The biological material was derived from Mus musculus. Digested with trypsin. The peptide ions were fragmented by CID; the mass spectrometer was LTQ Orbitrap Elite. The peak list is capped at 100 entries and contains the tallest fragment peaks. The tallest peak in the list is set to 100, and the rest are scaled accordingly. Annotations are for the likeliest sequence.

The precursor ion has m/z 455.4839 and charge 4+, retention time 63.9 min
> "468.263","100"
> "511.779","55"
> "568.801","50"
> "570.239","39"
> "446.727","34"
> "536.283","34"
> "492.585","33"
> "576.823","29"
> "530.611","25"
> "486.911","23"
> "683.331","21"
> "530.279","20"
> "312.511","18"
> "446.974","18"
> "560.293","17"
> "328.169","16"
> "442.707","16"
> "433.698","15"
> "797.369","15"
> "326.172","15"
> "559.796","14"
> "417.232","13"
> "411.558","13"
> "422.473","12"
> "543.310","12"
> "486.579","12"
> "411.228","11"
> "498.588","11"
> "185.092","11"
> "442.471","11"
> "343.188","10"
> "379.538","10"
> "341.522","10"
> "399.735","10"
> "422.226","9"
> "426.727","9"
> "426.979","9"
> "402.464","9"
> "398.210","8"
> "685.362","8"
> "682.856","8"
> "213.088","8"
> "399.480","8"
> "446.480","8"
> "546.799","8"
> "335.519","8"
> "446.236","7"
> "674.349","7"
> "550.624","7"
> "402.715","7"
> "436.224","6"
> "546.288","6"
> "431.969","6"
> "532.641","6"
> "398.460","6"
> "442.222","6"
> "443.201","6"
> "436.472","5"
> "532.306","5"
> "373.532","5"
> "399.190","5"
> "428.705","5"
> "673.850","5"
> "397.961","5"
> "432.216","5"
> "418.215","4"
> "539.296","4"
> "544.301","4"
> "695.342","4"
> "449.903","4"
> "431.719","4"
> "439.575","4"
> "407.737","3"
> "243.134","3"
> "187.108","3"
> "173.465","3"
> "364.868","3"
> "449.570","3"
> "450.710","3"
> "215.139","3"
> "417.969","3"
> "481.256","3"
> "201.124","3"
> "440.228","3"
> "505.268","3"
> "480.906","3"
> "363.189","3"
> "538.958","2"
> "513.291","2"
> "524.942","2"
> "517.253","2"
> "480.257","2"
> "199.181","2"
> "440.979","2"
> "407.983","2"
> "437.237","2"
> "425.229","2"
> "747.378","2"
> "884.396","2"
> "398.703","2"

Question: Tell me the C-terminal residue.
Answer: R = arginine.

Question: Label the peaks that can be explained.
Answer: y7++ = 468.263, y7+++ = 312.511, y8++ +S = 511.779, y8+++ = 341.522, y9++ +N = 568.801, y9+++ = 379.538, y10+++ +I = 417.232, y11++ +D = 682.856, y12++ +E = 747.378, y12+++ = 498.588, y13+++ +I = 536.283, y13++++ = 402.464, y14++++ +P = 426.727, b2 +DP = 213.088, b3 +I = 326.172, b5 +ED = 570.239, b6 +I = 683.331, b7 +N = 797.369, b8 +S = 884.396, y6-NH3++ = 411.228, y9-H2O++ = 559.796, y11-H2O++ = 673.850, y11-NH3++ = 674.349, a2 = 185.092, internal IE-CO = 215.139, internal IE = 243.134, y13++++ M+1 = 402.715, y14++++ M+1 = 426.979, y9-H2O++ M+1 = 560.293

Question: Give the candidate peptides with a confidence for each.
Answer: DPIEDINSPEHIQRR [98%]